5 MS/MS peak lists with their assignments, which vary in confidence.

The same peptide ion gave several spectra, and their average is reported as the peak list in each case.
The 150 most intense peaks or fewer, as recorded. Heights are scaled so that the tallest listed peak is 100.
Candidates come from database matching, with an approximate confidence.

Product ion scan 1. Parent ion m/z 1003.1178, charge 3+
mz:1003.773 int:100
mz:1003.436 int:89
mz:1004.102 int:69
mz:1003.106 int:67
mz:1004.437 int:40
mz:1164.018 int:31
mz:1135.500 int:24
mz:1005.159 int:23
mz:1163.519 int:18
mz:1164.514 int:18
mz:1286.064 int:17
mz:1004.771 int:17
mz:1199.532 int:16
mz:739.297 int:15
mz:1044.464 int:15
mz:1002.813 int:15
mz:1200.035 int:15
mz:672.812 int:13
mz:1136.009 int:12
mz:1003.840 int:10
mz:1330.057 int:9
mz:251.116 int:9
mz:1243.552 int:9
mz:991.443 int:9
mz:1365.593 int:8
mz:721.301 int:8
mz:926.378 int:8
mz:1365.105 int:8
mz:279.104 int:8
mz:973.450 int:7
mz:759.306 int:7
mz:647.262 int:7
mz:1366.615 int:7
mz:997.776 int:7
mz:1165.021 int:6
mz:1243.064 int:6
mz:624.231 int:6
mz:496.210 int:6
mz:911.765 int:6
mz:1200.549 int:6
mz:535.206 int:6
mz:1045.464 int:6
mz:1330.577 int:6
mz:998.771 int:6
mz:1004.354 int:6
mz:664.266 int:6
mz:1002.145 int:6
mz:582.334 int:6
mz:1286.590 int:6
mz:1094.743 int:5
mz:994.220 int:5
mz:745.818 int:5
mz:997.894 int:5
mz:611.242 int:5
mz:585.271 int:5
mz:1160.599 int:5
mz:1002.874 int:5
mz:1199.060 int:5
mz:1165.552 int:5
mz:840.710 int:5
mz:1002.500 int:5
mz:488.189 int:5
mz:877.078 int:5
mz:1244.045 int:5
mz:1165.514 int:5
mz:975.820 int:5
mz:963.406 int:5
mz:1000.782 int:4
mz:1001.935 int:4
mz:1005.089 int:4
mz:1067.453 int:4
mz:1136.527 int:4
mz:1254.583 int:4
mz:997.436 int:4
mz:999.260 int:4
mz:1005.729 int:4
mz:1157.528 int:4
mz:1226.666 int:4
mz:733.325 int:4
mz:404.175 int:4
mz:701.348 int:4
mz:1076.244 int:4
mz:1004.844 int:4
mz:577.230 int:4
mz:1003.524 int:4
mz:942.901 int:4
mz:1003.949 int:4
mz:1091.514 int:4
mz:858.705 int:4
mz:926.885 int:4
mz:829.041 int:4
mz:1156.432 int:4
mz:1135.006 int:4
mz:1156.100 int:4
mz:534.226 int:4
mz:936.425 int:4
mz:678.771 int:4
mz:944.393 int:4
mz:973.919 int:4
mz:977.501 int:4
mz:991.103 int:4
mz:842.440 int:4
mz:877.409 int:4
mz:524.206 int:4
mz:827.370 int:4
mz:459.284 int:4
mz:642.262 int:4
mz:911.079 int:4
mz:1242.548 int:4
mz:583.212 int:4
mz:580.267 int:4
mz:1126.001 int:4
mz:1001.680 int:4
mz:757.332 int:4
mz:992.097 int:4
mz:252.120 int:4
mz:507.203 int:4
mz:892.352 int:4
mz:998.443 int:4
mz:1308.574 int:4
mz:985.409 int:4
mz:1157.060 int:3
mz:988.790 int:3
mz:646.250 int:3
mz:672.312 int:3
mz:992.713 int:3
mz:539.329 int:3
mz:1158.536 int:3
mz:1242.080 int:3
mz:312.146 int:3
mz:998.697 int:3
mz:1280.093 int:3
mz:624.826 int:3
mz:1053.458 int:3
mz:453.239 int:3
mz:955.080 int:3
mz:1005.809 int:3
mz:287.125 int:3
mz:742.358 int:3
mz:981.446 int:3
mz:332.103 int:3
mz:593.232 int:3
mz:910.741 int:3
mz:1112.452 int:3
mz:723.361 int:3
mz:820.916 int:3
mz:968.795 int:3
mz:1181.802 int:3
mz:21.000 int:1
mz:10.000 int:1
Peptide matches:
1. FMASSSAGPGDQFAYFWITDSC[Carbamidomethyl]PHTVK | 0.90
Elemental formula: C136H191N33O41S2
Assigned peaks:
y9: 1044.464
y10 +I: 1157.528
y11++ +W: 672.312
y13++ +YF: 827.370
y15++ +FA: 936.425
y19++: 1135.006
y20++ +G: 1163.519
y22++ +SA: 1242.548
y23++ +S: 1286.064
y25++ +AS: 1365.105
b5: 524.206
b6 +S: 611.242
b8 +AG: 739.297
y6-H2O: 723.361
y8-NH3: 926.378
y16-H2O++: 991.443
y19-H2O++: 1126.001
b6-H2O: 593.232
b7-H2O: 664.266
a2: 251.116
a5: 496.210
precursor-NH3+++: 997.436
precursor+++: 1003.106
a2 isotope: 252.120
precursor-NH3+++ isotope: 997.776
precursor+++ isotope: 1003.436
precursor+++ 2nd isotope: 1003.773
precursor+++ 3rd isotope: 1004.102
y9 isotope: 1045.464
y10 isotope: 1158.536
y20++ isotope: 1164.018
y20++ 2nd isotope: 1164.514
y20++ 3rd isotope: 1165.021
y22++ isotope: 1243.064
y22++ 2nd isotope: 1243.552
y22++ 3rd isotope: 1244.045
y25++ isotope: 1365.593

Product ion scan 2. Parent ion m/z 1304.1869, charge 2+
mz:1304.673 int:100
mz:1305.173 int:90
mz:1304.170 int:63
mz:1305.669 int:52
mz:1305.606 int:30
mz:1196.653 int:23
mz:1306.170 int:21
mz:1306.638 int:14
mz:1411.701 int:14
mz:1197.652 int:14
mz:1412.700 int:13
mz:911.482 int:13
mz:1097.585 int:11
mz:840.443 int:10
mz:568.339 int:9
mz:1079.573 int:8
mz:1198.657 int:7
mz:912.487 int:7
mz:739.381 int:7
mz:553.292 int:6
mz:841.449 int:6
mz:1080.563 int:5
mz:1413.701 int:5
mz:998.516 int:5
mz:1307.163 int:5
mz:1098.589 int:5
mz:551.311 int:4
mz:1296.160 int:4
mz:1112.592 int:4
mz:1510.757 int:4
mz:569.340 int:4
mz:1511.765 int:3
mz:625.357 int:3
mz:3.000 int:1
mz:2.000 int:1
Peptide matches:
1. GAIVNIGSGAASVVPSDPLYSVYAATK | 0.90
Elemental formula: C117H187N29O38
Assigned peaks:
y5: 553.292
y7 +SV: 739.381
y10 +PLY: 1112.592
y13 +PSD: 1411.701
y14 +V: 1510.757
b6: 568.339
b7 +G: 625.357
b10 +SGA: 840.443
b11 +A: 911.482
b12 +S: 998.516
b13 +V: 1097.585
b14 +V: 1196.653
b6-NH3: 551.311
b13-H2O: 1079.573
precursor++: 1304.170
b6 isotope: 569.340
b10 isotope: 841.449
b11 isotope: 912.487
b13-H2O isotope: 1080.563
b13 isotope: 1098.589
b14 isotope: 1197.652
b14 2nd isotope: 1198.657
precursor++ isotope: 1304.673
precursor++ 2nd isotope: 1305.173
precursor++ 3rd isotope: 1305.669
y13 isotope: 1412.700
y13 2nd isotope: 1413.701
y14 isotope: 1511.765

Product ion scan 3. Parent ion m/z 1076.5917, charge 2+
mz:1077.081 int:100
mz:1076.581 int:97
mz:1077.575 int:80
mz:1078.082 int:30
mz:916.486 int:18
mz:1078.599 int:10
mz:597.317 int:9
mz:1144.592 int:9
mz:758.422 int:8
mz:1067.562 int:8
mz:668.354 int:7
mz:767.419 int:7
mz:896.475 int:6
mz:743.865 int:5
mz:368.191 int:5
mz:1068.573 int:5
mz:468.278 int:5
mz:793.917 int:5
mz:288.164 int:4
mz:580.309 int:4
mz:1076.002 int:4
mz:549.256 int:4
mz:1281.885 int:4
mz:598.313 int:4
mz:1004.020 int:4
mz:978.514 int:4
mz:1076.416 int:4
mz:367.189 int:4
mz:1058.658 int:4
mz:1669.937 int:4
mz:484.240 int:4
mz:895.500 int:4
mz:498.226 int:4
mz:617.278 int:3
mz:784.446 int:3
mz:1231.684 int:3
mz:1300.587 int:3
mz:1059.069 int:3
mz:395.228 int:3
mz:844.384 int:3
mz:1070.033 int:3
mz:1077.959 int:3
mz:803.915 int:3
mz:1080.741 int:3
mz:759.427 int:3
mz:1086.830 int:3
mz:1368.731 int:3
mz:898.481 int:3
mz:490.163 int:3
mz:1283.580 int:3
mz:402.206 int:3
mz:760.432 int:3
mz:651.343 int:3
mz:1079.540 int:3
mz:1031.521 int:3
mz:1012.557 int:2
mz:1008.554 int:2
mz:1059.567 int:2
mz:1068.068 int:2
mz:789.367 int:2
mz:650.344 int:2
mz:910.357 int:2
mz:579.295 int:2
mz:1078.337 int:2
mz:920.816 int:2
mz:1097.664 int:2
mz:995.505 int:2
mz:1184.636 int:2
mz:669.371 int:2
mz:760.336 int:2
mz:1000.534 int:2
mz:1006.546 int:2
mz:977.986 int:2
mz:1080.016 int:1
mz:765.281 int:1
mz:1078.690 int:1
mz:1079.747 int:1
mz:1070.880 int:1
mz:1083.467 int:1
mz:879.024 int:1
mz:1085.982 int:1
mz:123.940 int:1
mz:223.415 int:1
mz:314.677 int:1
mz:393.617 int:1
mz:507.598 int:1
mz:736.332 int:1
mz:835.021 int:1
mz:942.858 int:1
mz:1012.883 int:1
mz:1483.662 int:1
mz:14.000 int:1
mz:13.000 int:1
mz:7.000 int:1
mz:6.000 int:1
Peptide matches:
1. EPSVALAVQLLDGTPFRPGGK | 0.85
Elemental formula: C97H158N26O29
Assigned peaks:
y7: 758.422
y9 +GT: 916.486
y10 +D: 1031.521
y11 +L: 1144.592
b5: 484.240
b6 +L: 597.317
b7 +A: 668.354
b8 +V: 767.419
b10 +QL: 1008.554
y9-H2O: 898.481
y13-NH3: 1368.731
b6-H2O: 579.295
b7-H2O: 650.344
precursor-H2O++: 1067.562
precursor++: 1076.581
PSVAL internal: 468.278
b6 isotope: 598.313
y7 isotope: 759.427
y7 2nd isotope: 760.432
precursor-H2O++ isotope: 1068.068
precursor-H2O++ 2nd isotope: 1068.573
precursor++ isotope: 1077.081
precursor++ 2nd isotope: 1077.575
precursor++ 3rd isotope: 1078.082

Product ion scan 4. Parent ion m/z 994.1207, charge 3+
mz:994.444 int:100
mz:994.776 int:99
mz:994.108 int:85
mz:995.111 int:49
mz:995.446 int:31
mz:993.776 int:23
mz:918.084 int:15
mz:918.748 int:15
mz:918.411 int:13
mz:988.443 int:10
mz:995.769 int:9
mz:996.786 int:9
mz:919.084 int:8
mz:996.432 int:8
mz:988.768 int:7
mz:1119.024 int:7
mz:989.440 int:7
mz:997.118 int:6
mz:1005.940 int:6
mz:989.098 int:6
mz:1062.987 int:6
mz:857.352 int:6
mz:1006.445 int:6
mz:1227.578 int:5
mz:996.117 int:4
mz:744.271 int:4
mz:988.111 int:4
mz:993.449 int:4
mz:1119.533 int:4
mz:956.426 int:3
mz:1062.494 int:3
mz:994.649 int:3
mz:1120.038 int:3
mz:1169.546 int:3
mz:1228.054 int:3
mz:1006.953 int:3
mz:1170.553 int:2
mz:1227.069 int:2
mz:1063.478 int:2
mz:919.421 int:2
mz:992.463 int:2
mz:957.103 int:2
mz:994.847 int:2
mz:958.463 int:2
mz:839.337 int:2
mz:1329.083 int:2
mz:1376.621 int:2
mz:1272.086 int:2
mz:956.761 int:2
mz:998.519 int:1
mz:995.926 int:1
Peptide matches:
1. GGNPDSN[Deamidated]TLISDTTTVIC[Carbamidomethyl]LDDYHSLDR | 0.55
Assigned peaks:
y17++: 1005.940
y18++ +I: 1062.494
y19++ +L: 1119.024
y20++ +T: 1169.546
y21++ +N[Deamidated]: 1227.069
y24++ +PDS: 1376.621
y24+++: 918.084
b8: 744.271
b9 +L: 857.352
b9-H2O: 839.337
precursor-H2O+++: 988.111
precursor-NH3+++: 988.443
precursor+++: 994.108
y24+++ isotope: 918.411
y24+++ 2nd isotope: 918.748
y24+++ 3rd isotope: 919.084
precursor-NH3+++ isotope: 988.768
precursor-NH3+++ 2nd isotope: 989.098
precursor-NH3+++ 3rd isotope: 989.440
precursor+++ isotope: 994.444
precursor+++ 2nd isotope: 994.776
precursor+++ 3rd isotope: 995.111
y17++ isotope: 1006.445
y17++ 2nd isotope: 1006.953
y18++ isotope: 1062.987
y18++ 2nd isotope: 1063.478
y19++ isotope: 1119.533
y19++ 2nd isotope: 1120.038
y21++ isotope: 1227.578

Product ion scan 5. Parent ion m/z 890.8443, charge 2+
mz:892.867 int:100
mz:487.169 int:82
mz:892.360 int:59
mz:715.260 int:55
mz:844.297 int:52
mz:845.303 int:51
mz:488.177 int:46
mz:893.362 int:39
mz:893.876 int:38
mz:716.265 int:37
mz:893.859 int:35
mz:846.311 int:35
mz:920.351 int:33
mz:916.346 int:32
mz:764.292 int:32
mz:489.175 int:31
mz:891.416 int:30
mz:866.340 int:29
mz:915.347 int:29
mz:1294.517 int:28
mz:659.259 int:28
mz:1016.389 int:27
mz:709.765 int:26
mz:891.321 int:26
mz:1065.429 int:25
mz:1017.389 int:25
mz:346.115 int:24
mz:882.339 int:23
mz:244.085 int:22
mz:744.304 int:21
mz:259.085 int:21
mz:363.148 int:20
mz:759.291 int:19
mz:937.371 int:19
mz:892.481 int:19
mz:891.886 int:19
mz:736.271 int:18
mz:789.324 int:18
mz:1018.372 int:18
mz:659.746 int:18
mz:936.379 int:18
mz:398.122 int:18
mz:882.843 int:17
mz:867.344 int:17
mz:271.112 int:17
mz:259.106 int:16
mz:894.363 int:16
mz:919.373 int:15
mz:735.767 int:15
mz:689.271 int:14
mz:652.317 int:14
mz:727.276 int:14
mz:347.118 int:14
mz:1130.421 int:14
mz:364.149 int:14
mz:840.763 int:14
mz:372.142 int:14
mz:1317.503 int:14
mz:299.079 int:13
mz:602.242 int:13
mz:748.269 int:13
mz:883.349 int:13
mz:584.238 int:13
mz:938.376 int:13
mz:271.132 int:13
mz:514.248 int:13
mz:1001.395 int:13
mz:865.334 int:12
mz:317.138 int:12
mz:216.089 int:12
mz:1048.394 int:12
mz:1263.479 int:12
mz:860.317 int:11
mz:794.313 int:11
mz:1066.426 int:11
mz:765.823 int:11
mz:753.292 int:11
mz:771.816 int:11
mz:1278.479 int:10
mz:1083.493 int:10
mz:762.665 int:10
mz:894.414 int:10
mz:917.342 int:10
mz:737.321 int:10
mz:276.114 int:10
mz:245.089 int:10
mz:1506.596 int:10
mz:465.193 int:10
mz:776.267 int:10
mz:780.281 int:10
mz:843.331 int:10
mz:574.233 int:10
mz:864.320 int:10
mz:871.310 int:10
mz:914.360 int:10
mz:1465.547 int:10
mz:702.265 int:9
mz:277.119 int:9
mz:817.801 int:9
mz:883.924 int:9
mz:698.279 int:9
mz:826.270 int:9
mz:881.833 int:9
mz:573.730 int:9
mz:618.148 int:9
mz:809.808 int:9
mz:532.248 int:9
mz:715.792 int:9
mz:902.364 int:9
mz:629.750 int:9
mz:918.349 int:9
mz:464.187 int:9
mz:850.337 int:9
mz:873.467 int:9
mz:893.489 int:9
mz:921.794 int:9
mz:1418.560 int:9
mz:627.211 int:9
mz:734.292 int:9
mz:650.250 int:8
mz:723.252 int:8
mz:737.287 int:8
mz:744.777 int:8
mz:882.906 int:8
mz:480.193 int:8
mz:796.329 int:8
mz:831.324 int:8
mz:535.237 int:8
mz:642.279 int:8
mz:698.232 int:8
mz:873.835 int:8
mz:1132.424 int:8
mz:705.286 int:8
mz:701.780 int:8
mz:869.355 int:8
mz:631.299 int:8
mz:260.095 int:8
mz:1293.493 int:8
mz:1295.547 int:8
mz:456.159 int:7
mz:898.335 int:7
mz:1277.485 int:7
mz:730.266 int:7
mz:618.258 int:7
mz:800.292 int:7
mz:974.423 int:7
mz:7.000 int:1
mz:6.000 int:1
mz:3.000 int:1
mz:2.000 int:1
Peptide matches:
1. GDAAGDPMEATN[Deamidated]DATSQE | 0.99
Elemental formula: C68H105N19O35S
Assigned peaks:
y2 +QE: 276.114
y3 +S: 363.148
y4 +T: 464.187
y5 +A: 535.237
y6 +D: 650.250
y8 +TN[Deamidated]: 866.340
y9 +A: 937.371
y12 +PME: 1294.517
b3 +GDA: 244.085
b5 +AG: 372.142
b6 +D: 487.169
b7 +P: 584.238
b8 +M: 715.260
b9 +E: 844.297
b10 +A: 915.347
b11 +T: 1016.389
b14 +N[Deamidated]DA: 1317.503
b15 +T: 1418.560
y2-NH3: 259.085
y3-NH3: 346.115
y7-NH3: 748.269
y9-H2O: 919.373
y9-NH3: 920.351
y10-H2O: 1048.394
y12-NH3: 1277.485
b9-H2O: 826.270
a3: 216.089
precursor-H2O++: 881.833
precursor-NH3++: 882.339
TSQ internal: 317.138
b6 isotope: 488.177
b6 2nd isotope: 489.175
b8 isotope: 716.265
b9 isotope: 845.303
b9 2nd isotope: 846.311
y8 isotope: 867.344
precursor-NH3++ isotope: 882.843
precursor-NH3++ 2nd isotope: 883.349
b10 isotope: 916.346
b10 2nd isotope: 917.342
b10 3rd isotope: 918.349
y9 isotope: 938.376
b11 isotope: 1017.389
y12-NH3 isotope: 1278.479

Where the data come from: organism=Zea mays. The technique used to fragment the peptides was CID.